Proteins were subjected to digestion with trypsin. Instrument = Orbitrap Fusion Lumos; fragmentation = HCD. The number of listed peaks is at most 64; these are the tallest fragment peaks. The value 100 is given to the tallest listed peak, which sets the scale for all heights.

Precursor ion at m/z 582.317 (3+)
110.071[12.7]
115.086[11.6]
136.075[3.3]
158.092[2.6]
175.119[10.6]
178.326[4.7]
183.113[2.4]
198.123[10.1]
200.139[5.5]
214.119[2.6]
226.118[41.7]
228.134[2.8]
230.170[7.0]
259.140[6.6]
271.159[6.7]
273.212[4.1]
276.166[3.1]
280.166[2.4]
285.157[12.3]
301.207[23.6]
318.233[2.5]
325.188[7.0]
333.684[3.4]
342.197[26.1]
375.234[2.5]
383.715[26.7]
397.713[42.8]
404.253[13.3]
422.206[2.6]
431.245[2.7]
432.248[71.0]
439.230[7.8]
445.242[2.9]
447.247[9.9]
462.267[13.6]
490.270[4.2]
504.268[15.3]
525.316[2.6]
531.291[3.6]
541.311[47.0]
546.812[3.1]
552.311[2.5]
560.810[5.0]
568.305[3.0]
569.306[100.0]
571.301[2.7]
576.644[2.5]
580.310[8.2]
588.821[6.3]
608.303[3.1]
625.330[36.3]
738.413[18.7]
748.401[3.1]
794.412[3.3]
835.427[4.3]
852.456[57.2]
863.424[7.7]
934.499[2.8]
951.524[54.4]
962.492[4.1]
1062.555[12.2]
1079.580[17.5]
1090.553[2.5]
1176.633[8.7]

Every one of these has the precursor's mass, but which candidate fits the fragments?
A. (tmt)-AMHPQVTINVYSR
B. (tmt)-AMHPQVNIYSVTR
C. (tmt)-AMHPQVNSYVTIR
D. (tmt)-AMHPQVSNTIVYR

B, sequence (tmt)-AMHPQVNIYSVTR. Matched ions (b and y): 14 for A, 21 for B, 16 for C and 14 for D.

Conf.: 99%
Peaks accounted for:
* 569.306 = b3
* 432.248 = b2
* 852.456 = y7
* 951.524 = y8
* 541.311 = a3
* 397.713 = b5²⁺
* 226.118 = int PQ
* 625.330 = y5
* 301.207 = b1
* 738.413 = y6
* 1079.580 = y9
* 504.268 = b7²⁺
* 462.267 = y4
* 404.253 = a2
* 110.071 = imm H
* 285.157 = b3²⁺
* 1062.555 = y9-NH3
* 175.119 = y1
* 198.123 = int PQ-CO
* 447.247 = b6²⁺
* 1176.633 = y10
* 580.310 = y10-NH3²⁺
* 439.230 = int PQVN
* 325.188 = int PQV
* 230.170 = intact tag
* 259.140 = y2-NH3
* 588.821 = y10²⁺
* 200.139 = int QV-CO
* 560.810 = b8²⁺
* 835.427 = y7-NH3
* 273.212 = a1
* 531.291 = y9-H2O²⁺
* 333.684 = b4²⁺
* 136.075 = imm Y
* 794.412 = b5
* 276.166 = y2
* 608.303 = y5-NH3
* 445.242 = y4-NH3
* 228.134 = int QV
* 934.499 = y8-NH3
* 214.119 = int VN
* 158.092 = y1-NH3
* 576.644 = prec-NH3³⁺
* 552.311 = int PQVNI
* 375.234 = y3